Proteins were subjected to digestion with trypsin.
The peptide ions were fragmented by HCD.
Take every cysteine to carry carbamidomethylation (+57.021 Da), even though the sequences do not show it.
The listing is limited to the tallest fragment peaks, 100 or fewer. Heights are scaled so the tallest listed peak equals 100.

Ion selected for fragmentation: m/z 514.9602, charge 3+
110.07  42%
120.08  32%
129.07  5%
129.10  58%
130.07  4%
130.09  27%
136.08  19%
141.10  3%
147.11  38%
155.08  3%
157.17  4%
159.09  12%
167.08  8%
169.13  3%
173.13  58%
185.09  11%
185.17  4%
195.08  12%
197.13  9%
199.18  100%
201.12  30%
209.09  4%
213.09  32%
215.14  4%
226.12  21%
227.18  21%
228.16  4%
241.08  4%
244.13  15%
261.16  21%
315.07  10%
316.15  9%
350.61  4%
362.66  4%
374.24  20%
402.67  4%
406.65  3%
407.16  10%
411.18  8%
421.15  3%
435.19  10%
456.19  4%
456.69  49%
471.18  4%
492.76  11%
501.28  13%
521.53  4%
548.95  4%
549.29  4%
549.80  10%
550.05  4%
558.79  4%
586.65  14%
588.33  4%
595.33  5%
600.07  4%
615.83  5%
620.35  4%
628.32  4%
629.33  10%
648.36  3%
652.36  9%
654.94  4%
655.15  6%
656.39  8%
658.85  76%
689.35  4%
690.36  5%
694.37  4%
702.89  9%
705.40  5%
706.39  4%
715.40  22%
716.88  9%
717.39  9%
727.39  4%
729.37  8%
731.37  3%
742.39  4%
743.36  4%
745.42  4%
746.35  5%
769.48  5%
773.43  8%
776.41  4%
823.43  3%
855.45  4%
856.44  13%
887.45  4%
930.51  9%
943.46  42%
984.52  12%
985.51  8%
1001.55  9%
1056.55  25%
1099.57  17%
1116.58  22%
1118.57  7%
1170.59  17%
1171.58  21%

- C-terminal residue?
  Lysine, K.

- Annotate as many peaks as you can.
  {"147.11": "y1", "261.16": "y2", "374.24": "y3", "588.33": "y5", "930.51": "y7", "1001.55": "y8", "501.28": "y8++", "1116.58": "y9", "558.79": "y9++", "658.85": "y11++", "715.40": "y12++", "227.18": "b2", "129.10": "y1-H2O", "130.09": "y1-NH3", "244.13": "y2-NH3", "984.52": "y8-NH3", "492.76": "y8-NH3++", "706.39": "y12-H2O++", "690.36": "b12-NH3++", "199.18": "a2", "316.15": "int SLD", "159.09": "W immonium"}

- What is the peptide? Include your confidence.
  IISLDAWRVDINK, 0.99

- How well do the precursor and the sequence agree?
  Taking 514.9595 as the calculated m/z, the error equals +1.4 ppm.

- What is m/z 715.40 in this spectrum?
  m/z 715.40 is due to y12++, that is, the last 12 residues (ISLDAWRVDINK), charge 2+.

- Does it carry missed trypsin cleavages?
  Number missed: 1, directly after R8.